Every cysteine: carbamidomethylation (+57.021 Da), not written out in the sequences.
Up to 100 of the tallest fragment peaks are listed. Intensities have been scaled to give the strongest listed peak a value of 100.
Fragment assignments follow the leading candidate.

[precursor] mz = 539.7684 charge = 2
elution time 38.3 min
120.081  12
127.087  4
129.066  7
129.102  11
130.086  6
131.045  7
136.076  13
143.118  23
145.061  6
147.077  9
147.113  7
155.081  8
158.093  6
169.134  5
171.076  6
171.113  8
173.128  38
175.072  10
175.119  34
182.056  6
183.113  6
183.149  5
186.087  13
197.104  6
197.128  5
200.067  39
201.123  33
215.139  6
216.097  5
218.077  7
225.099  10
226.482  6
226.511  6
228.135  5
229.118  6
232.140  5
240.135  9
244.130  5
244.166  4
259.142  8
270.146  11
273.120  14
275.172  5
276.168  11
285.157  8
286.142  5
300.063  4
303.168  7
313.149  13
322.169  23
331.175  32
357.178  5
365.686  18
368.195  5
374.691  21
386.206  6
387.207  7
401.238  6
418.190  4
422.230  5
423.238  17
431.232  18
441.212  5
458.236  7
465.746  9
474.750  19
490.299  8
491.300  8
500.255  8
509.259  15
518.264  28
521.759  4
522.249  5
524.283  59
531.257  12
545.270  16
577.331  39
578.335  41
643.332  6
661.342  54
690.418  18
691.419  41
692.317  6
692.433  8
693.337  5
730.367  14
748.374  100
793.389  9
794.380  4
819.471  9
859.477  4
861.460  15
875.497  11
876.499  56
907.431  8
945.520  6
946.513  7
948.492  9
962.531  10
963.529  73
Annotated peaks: 120.081 (immonium F), 131.045 (b(1)), 158.093 (y(1)-NH3), 173.128 (SL-CO internal), 175.119 (y(1)), 183.113 (SL-H2O internal), 197.104 (SH-CO internal), 200.067 (b(2)-H2O), 201.123 (SL internal), 218.077 (b(2)), 225.099 (SH internal), 259.142 (y(2)-NH3), 276.168 (y(2)), 303.168 (a(3)), 313.149 (b(3)-H2O), 322.169 (y(5)-H2O++), 331.175 (y(5)++), 365.686 (y(6)-H2O++), 374.691 (y(6)++), 418.190 (b(4)), 422.230 (y(7)-H2O++), 423.238 (y(3)), 431.232 (y(7)++), 465.746 (y(8)-H2O++), 474.750 (y(8)++), 524.283 (y(4)), 531.257 (prec-NH3++), 643.332 (y(5)-H2O), 661.342 (y(5)), 730.367 (y(6)-H2O), 748.374 (y(6)), 861.460 (y(7)), 948.492 (y(8))
Candidates:
#1 (+43.01)-SSLSHTFTR	90%
Monoisotopic mass: 1077.5203 Da | Error: +1.8 ppm | Explained intensity: 47% | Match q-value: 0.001

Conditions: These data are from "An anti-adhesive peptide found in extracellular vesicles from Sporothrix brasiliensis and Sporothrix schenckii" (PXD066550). Sample origin: Sporothrix sp. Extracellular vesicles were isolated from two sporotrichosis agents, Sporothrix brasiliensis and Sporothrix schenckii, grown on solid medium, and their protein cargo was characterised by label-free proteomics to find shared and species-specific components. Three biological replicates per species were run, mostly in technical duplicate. Digestion protease: trypsin. The measurements used Orbitrap Exploris 480 as the mass spectrometer and HCD for fragmentation.